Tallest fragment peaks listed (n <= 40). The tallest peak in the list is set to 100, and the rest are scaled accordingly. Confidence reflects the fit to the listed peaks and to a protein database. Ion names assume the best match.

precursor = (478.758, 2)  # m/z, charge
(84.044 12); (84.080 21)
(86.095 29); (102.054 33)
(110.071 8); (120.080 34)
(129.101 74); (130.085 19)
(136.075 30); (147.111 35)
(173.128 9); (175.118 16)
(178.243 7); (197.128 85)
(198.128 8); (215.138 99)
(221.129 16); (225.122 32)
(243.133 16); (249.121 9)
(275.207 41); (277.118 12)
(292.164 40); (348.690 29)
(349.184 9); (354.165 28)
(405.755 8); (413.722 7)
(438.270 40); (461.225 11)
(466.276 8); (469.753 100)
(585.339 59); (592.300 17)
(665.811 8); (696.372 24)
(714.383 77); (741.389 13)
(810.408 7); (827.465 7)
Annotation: y(1) +K at 147.111 | y(2) +K at 275.207 | y(3) +Y at 438.270 | y(4) +F at 585.339 | y(5) +E at 714.383 | y(6) +L at 827.465 | b(2) +EL at 243.133 | b(6) at 810.408 | y(1)-H2O at 129.101 | y(1)-NH3 at 130.085 | y(5)-H2O at 696.372 | y(5)-H2O^2 at 348.690 | y(5)-NH3^2 at 349.184 | b(2)-H2O at 225.122 | b(3)-H2O at 354.165 | a(1) at 102.054 | a(2) at 215.138 | precursor-H2O^2 at 469.753 | EF-CO internal at 249.121 | EF internal at 277.118 | YK internal at 292.164 | E-H2O immonium at 84.044 | K-NH3 immonium at 84.080 | L/I immonium at 86.095 | F immonium at 120.080 | Y immonium at 136.075
Possible sequences:
1. ELEFYKK: 0.99
Modified residues: none | Chemical formula: C46H69N9O13 | Explained intensity: 81% | Bond coverage: 6 of 6 | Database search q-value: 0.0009 | Order not shown by the fragments: none

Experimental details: Experimental condition: organism: Saccharomyces cerevisiae. Digest: trypsin. Peptides were fragmented with HCD.